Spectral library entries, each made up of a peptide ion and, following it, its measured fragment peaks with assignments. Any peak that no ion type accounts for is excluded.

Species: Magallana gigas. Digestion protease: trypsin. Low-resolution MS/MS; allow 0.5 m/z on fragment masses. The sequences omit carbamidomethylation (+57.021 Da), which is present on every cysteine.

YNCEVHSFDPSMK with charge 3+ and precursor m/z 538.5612
669.04	100.0 <y(11)++ or b(11)++>
462.37	84.7 <y(4)>
576.95	74.9 <b(9)++>
726.04	49.0 <y(12)++>
524.52	25.7 <y(9)++>
463.38	12.9 <y(4) isotope>
278.26	12.4 <y(2) or b(2)>
474.70	11.7 <y(8)++>
550.25	8.2 <b(4)-NH3>
438.23	7.2 <b(3)>
811.47	6.6 <y(7)>
Estimated probability: 0.99

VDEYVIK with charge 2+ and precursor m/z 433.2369
424.38	100.0 <precursor-H2O++>
651.37	90.8 <y(5)>
766.42	56.0 <y(6)>
215.11	28.7 <b(2)>
652.35	22.3 <y(5) isotope>
522.30	15.8 <y(4)>
767.39	13.4 <y(6) isotope>
187.10	9.5 <a(2)>
260.24	9.1 <y(2)>
719.33	8.7 <b(6)>
606.27	6.9 <b(5)>
147.09	6.1 <y(1)>
344.29	6.0 <b(3)>
633.31	5.9 <y(5)-H2O>
359.41	4.9 <y(3)>
588.39	4.7 <b(5)-H2O>
Estimated probability: 0.99

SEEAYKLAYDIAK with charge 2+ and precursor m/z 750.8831
741.96	100.0 <precursor-H2O++>
642.93	80.0 <y(11)++>
793.41	75.3 <y(7)>
680.32	51.0 <y(6)>
921.49	49.9 <y(8)>
1170.46	40.3 <b(10)>
794.41	29.0 <y(7) isotope>
1084.56	28.8 <y(9)>
609.30	28.1 <y(5)>
821.39	26.0 <b(7)>
922.48	25.4 <y(8) isotope>
1085.55	21.5 <y(9) isotope>
580.24	21.1 <b(5)>
681.34	20.5 <y(6) isotope>
892.31	18.7 <b(8)>
1354.60	18.1 <b(12)>
803.35	18.0 <b(7)-H2O>
1171.46	17.8 <b(10) isotope>
331.29	17.0 <y(3)>
417.21	16.6 <b(4)>
707.51	15.5 <y(12)++>
1155.58	14.5 <y(10)>
1283.54	14.5 <b(11)>
1284.60	13.6 <y(11)>
822.35	12.0 <b(7) isotope>
346.16	11.2 <b(3)>
562.28	10.8 <b(5)-H2O>
Estimated probability: 0.99